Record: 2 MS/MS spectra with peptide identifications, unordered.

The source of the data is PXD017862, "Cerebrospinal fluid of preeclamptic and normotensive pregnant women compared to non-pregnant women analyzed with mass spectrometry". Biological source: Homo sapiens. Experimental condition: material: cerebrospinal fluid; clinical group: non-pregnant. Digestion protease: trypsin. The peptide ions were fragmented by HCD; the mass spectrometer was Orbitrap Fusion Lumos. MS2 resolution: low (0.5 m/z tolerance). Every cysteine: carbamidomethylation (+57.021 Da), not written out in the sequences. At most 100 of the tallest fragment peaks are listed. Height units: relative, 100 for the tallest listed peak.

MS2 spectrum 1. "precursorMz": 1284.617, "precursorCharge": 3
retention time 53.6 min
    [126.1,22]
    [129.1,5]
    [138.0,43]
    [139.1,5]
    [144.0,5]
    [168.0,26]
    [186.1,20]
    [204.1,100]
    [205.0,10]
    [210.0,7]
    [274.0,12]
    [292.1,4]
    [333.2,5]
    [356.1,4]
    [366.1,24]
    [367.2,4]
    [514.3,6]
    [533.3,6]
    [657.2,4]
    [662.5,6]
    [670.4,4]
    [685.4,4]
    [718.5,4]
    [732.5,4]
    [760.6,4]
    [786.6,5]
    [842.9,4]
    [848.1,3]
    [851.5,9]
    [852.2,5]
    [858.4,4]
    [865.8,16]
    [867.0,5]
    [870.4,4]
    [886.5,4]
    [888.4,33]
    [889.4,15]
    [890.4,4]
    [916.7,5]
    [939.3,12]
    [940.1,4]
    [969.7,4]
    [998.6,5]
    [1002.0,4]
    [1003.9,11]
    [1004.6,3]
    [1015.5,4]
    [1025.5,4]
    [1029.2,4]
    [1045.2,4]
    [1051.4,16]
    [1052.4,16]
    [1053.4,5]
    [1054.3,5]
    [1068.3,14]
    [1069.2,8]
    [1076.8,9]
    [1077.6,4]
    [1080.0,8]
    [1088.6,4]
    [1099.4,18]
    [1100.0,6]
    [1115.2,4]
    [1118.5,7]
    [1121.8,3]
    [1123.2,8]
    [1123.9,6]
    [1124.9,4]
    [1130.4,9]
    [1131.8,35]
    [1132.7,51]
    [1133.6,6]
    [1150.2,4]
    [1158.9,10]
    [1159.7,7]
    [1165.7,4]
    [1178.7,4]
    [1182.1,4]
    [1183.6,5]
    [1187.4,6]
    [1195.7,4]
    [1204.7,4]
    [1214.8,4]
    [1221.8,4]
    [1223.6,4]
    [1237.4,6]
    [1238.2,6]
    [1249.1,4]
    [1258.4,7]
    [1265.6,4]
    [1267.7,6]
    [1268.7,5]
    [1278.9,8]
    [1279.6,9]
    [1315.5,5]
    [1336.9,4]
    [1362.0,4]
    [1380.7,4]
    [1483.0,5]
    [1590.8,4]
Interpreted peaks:
- y2, 204.1
- y3, 333.2
- y5, 533.3
- y8, 888.4
- y9, 1051.4
- y11, 1265.6
- y19²⁺, 1118.5
- y21²⁺, 1195.7
- b4, 514.3
- b6, 670.4
- b8, 886.5
- b9, 1015.5
- b10, 1130.4
- b11, 1258.4
- b12, 1315.5
- b16²⁺, 865.8
- b17²⁺, 939.3
- b18²⁺, 1003.9
- b19²⁺, 1068.3
- b20²⁺, 1131.8
- y2-H2O, 186.1
- y8-H2O, 870.4
- b20-H2O²⁺, 1123.2
- a2, 292.1
- parent-H2O³⁺, 1278.9
- y8 isotope, 889.4
Candidates:
1. RYGHGVSEEDKGFGPIFEEQPINTIYPEESLEGK (very high, 99%)
Intensity explained: 40%
Bond coverage: 20 of 33
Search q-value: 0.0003
Source protein: Contactin-1 (CNTN1, Q12860)
Position in protein: 27-60
Residues whose order the peaks leave open: R1-H4, G5-V6, S7-E8, G14-P15, P21-N23, T24-I25, P27-E29, S30-L31, G33-K34

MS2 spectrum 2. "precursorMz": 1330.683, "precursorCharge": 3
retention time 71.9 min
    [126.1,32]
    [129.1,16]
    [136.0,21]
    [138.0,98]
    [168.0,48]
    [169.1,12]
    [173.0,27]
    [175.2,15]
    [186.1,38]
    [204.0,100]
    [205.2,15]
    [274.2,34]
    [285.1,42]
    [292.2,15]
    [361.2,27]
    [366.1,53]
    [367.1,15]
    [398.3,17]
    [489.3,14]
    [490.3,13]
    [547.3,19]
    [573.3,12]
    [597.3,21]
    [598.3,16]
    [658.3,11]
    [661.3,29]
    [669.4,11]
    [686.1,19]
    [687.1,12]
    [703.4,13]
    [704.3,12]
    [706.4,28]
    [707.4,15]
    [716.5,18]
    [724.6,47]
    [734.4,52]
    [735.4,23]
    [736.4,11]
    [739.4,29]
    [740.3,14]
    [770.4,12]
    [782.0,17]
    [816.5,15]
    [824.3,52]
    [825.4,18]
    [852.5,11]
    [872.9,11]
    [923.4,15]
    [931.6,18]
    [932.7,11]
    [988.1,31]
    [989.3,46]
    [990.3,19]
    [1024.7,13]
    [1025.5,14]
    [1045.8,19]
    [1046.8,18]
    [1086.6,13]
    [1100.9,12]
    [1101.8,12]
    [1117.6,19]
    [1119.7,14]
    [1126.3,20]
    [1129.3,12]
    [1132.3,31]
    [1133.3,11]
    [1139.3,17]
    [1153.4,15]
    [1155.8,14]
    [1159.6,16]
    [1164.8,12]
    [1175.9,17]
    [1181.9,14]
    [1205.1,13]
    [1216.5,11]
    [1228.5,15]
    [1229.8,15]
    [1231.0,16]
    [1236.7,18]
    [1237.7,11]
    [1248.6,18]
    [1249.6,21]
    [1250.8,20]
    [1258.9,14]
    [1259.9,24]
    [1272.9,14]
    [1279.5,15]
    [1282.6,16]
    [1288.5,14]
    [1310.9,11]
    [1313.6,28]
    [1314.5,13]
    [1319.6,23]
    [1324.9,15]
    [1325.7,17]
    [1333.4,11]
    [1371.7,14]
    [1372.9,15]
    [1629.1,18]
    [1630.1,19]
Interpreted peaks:
- y1, 175.2
- y4, 489.3
- y6, 739.4
- y7, 852.5
- y9, 1117.6
- y10, 1248.6
- y11, 1319.6
- y12²⁺, 724.6
- y13²⁺, 782.0
- y16²⁺, 931.6
- y17²⁺, 988.1
- y18²⁺, 1045.8
- y22²⁺, 1259.9
- y29²⁺, 1629.1
- y30³⁺, 1132.3
- b3, 285.1
- b4, 398.3
- b6, 597.3
- b7, 734.4
- b11, 1159.6
- a2, 129.1
- a7, 706.4
- b13 or b26²⁺, 1371.7
- parent-H2O³⁺, 1324.9
- immonium Y, 136.0
- b7 isotope, 735.4
- y6 isotope, 740.3
Candidates:
1. GVQIQAHPSQLVLTLEGEDLGELDKAMQHISYLNSR (high, 95%)
Intensity explained: 29%
Bond coverage: 18 of 35
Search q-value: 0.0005
Source protein: Calsyntenin-1 (CLSTN1, O94985)
Position in protein: 576-611
Residues whose order the peaks leave open: G1-Q3, Q5-A6, P8-L11, V12-T14, L15-E18, G21-L23, Q28-H29, S31-Y32, L33-S35